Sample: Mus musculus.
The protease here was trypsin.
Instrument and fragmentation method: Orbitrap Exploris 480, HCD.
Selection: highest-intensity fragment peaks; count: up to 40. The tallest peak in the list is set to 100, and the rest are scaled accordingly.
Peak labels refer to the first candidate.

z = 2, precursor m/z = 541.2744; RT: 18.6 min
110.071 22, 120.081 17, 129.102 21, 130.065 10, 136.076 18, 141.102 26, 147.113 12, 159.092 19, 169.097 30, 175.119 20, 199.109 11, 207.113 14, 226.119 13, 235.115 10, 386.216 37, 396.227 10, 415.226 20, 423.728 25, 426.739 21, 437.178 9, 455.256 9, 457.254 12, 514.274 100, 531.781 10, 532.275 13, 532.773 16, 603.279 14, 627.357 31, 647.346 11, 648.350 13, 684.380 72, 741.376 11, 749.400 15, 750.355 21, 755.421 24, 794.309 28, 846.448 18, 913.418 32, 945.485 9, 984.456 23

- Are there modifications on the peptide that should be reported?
  Modifications to report: none.

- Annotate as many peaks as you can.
  141.102  int PA-CO
169.097  int PA
175.119  y1
226.119  int GPA
386.216  y4
396.227  int PAGLG
426.739  y10^2
437.178  b6-H2O
457.254  y5
514.274  y6
627.357  y7
684.380  y8
755.421  y9

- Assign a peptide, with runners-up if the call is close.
  GDGPAGLGAPGGR
Estimated probability: 99%

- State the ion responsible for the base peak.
  m/z 514.274 = y6; the last 6 residues (GAPGGR), charge 1+.

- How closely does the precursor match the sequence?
  The calculated value is m/z 541.2729, and the resulting error is +2.8 ppm.

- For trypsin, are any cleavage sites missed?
  None present.